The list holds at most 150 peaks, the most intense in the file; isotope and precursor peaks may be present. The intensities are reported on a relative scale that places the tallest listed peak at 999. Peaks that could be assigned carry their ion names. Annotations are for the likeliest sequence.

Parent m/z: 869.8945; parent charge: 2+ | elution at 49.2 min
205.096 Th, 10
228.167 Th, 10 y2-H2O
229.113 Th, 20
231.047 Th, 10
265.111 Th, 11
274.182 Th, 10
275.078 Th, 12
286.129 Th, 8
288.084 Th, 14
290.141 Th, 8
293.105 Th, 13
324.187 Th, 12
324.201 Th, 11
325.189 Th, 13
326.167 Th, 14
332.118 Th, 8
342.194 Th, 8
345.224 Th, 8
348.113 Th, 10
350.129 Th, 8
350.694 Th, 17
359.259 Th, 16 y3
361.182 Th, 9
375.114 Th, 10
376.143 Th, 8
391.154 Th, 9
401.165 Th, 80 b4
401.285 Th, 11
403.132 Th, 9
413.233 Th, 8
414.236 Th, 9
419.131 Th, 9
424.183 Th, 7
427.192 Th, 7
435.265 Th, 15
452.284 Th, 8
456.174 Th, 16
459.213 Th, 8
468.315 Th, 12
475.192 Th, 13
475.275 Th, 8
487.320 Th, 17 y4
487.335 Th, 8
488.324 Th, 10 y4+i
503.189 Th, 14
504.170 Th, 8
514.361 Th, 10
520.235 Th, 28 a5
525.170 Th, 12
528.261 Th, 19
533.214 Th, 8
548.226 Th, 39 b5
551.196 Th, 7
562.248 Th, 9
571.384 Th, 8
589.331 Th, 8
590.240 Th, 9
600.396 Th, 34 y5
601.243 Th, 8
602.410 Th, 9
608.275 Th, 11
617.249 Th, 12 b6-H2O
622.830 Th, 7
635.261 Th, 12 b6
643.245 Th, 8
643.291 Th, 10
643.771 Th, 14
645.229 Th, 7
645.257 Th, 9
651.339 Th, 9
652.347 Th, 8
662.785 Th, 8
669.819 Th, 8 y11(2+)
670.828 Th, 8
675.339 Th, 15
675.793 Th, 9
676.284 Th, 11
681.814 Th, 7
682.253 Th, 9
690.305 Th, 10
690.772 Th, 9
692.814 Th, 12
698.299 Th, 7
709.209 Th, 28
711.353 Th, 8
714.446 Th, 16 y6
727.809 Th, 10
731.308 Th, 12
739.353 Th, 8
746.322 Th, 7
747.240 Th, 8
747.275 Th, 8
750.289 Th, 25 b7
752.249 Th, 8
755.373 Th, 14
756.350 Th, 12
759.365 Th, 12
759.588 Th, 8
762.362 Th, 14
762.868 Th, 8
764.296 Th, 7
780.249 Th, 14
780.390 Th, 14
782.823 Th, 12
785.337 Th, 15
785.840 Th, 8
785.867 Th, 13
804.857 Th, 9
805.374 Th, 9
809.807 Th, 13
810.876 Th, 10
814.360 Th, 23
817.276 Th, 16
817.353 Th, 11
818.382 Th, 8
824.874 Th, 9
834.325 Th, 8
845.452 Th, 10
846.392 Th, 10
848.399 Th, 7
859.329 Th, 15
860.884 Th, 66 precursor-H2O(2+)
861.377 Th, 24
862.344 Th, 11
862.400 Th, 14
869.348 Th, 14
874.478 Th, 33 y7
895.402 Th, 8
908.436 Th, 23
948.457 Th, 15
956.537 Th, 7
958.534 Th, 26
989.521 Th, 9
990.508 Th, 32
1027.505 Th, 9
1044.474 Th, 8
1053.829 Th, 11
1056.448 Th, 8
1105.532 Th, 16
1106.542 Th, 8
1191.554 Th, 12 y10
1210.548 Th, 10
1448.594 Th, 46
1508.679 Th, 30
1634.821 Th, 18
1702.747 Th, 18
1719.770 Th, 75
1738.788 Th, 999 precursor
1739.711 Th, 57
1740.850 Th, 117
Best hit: IGDDFSN[Deamidated]DC[Carbamidomethyl]NIQIVK
How sure: strong, 90%
Chemical formula: C73H115N19O28S; Calculated monoisotopic mass: 1737.7880 Da; Precursor error: -7.8 ppm; Explained intensity: 45%; Bonds covered: 9 of 14; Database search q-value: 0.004; Precursor neutral mass: 1737.774 Da; Order not shown by the fragments: I1-D4, I13-K15

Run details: The digestion used trypsin.